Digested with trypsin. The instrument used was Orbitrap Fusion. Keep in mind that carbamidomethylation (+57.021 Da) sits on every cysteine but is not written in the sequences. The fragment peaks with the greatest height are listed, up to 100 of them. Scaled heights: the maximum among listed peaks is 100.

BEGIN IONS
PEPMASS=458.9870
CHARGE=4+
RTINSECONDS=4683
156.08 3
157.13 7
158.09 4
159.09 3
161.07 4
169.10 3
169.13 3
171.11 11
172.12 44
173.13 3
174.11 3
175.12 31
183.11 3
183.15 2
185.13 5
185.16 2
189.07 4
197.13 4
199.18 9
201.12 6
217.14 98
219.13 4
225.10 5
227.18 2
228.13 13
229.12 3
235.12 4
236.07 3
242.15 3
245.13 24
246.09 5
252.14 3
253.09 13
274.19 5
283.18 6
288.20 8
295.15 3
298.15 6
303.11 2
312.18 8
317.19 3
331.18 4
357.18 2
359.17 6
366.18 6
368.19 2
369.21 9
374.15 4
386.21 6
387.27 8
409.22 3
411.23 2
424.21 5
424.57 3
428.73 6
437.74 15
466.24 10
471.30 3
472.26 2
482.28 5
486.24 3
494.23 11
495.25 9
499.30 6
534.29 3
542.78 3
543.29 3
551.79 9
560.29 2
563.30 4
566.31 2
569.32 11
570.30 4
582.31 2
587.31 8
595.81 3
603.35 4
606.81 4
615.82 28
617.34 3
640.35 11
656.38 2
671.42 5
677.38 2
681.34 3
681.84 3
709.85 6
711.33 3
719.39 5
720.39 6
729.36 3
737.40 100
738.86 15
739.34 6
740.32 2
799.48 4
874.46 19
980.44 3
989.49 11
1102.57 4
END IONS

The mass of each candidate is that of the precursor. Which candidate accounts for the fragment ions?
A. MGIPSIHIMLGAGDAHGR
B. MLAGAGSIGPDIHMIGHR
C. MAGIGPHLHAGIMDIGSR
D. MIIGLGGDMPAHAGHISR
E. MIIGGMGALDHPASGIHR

Answer: E (MIIGGMGALDHPASGIHR). In terms of matched b and y ions, the counts are 3 for A, 4 for B, 1 for C, 5 for D and 20 for E.

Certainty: 99%
Peaks accounted for: 157.13 (int AL-CO) | 158.09 (y1-NH3) | 161.07 (int GM-CO) | 169.10 (int PA) | 171.11 (int IG) | 175.12 (y1) | 185.13 (int AL) | 189.07 (int GM) | 199.18 (int II-CO) | 201.12 (int LD-CO) | 217.14 (a2) | 225.10 (int DH-CO) | 227.18 (int II) | 228.13 (int IGG) | 229.12 (int LD) | 235.12 (int HP) | 242.15 (int GAL) | 245.13 (b2) | 246.09 (int GGM) | 253.09 (int DH) | 295.15 (y2-NH3) | 303.11 (int GGMG) | 312.18 (y2) | 357.18 (int GALD) | 359.17 (int IGGM) | 366.18 (int LDH) | 368.19 (y10+++) | 369.21 (y7++) | 428.73 (y8-H2O++) | 437.74 (y8++) | 472.26 (b5) | 482.28 (y4) | 486.24 (y9-H2O++) | 495.25 (y9++) | 542.78 (y10-H2O++) | 543.29 (y10-H2O++ 13C) | 551.79 (y10++) | 563.30 (int PASGIH) | 569.32 (y5) | 587.31 (y11++) | 606.81 (y12-H2O++) | 615.82 (y12++) | 640.35 (y6) | 681.34 (y13++) | 681.84 (y13++ 13C) | 709.85 (y14++) | 719.39 (y7-H2O) | 720.39 (y7-NH3) | 729.36 (y15-H2O++) | 737.40 (y7) | 874.46 (y8) | 989.49 (y9) | 1102.57 (y10)